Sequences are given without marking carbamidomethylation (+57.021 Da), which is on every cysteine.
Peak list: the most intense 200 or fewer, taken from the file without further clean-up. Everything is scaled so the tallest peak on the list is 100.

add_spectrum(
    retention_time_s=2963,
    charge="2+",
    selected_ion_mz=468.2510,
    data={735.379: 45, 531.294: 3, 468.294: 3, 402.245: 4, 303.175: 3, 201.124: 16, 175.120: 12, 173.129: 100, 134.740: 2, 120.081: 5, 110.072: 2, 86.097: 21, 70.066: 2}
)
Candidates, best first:
#1 SIGFEVQR | 99%
Calculated mass: 934.4872 Da
Peak assignments: 173.129 [a2], 735.379 [y6], 86.097 [L/I immonium], 201.124 [b2], 175.120 [y1], 120.081 [F immonium], 402.245 [y3], 303.175 [y2], 531.294 [y4]

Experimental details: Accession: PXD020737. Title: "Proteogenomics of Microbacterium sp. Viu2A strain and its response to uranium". Biological source: Microbacterium sp. The sample: strain: Viu2A. Proteins were cut into peptides with trypsin. Instrument for these spectra: Q Exactive HF.